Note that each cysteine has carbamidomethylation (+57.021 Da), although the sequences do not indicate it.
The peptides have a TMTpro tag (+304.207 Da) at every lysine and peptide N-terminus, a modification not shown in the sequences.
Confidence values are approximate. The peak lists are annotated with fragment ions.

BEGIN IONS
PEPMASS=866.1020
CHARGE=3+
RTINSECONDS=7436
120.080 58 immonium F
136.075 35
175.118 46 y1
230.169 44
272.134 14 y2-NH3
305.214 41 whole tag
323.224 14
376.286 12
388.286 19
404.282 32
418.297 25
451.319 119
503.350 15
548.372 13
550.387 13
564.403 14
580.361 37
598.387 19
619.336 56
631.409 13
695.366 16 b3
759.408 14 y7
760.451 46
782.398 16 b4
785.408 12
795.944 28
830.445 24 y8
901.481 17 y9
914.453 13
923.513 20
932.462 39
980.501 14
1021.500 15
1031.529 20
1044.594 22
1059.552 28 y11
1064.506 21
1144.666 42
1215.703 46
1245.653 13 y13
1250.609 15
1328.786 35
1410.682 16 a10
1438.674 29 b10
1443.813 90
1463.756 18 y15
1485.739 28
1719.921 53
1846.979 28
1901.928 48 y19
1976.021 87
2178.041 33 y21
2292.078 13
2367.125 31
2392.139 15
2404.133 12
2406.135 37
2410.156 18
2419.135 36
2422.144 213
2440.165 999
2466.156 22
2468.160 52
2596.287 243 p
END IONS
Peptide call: NFESLSEAFSVASAAAALSQNR with a sodium ion in place of a proton (+21.982 Da); the site is not settled
Reliability: 75%
Other contenders: none
Measured neutral mass: 2595.284 Da

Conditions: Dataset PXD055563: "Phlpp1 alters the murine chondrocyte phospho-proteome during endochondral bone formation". Sample organism: Mus musculus. The sample: material: chondrocytes; extract: total protein (unenriched); fraction: 02. Digestion enzyme: trypsin. Which instrument? Orbitrap Fusion Lumos.